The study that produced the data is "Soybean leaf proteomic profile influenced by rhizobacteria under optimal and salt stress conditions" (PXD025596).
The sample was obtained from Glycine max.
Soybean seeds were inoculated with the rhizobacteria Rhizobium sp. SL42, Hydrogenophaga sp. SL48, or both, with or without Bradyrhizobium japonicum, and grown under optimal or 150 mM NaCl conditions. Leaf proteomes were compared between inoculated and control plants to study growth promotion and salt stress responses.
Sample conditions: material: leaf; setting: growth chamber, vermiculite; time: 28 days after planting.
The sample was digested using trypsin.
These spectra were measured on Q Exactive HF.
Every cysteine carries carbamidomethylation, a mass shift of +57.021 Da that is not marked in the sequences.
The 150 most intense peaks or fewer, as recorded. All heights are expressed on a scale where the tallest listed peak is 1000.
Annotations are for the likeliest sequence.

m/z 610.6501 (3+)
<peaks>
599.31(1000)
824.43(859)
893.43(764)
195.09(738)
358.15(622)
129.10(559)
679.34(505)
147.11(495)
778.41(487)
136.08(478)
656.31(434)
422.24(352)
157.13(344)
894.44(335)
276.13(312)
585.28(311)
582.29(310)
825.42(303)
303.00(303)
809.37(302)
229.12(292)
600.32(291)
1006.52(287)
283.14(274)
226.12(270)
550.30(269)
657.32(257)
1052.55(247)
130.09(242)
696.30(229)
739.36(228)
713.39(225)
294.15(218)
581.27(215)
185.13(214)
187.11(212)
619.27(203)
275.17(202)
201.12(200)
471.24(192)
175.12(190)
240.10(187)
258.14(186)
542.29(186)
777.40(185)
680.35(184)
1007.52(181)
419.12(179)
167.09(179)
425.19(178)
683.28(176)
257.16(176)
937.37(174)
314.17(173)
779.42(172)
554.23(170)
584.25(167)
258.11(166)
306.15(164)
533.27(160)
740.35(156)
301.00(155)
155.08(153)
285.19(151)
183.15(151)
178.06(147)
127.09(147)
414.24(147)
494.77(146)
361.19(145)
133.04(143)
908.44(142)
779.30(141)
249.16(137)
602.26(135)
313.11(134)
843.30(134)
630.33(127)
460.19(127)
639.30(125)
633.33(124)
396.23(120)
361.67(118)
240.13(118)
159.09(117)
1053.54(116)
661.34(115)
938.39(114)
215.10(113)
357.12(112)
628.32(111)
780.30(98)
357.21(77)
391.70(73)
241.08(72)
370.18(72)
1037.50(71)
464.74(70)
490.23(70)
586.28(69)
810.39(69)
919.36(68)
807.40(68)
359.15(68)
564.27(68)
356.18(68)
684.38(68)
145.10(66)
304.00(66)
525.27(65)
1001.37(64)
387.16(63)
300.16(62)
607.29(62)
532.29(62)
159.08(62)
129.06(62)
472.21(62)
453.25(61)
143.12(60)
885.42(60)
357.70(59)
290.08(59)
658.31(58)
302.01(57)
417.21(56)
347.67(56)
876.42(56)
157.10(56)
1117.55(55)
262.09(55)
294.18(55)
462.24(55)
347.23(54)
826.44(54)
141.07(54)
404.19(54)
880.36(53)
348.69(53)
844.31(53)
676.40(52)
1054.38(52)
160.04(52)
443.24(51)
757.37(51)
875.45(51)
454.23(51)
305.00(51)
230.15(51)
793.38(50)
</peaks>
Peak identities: 147.11: y1 +K, 275.17: y2 +Q, 422.24: y3 +F, 550.30: y4 +Q, 679.34: y5 +E, 778.41: y6 +V, 893.43: y7 +D, 1006.52: y8 +I, 285.19: b3 +KGV, 414.24: b4 +E, 542.29: b5 +Q, 599.31: b6 +G, 300.16: b6++, 348.69: b7++ +P, 824.43: b8 +Q, 129.10: y1-H2O, 130.09: y1-NH3, 257.16: y2-H2O, 258.14: y2-NH3, 532.29: y4-H2O, 533.27: y4-NH3, 876.42: y7-NH3, 1117.55: y9-NH3, 396.23: b4-H2O, 525.27: b5-NH3, 582.29: b6-NH3, 807.40: b8-NH3, 283.14: internal QGP, 404.19: internal QFQ, 454.23: internal PQID, 600.32: b6 isotope, 680.35: y5 isotope, 779.42: y6 isotope, 825.42: b8 isotope, 894.44: y7 isotope, 1007.52: y8 isotope
Top candidate: KGVEQGPQIDVEQFQK (confidence 99%)
Calculated monoisotopic mass: 1828.9319 Da | Precursor error: -1.9 ppm | Cleavages seen: 13 of 15 | Residues the ladder does not order: K1-V3
Probable co-eluting peptide: GHYLNATAGTCEEMM(ox)K (3+), giving 195.09: b2, 294.15: y2, 358.15: b3, 425.19: y3, 471.24: b4, 554.23: y4, 656.31: b6, 683.28: y5, 757.37: b7, 843.30: y6, 885.42: b9, 1001.37: y8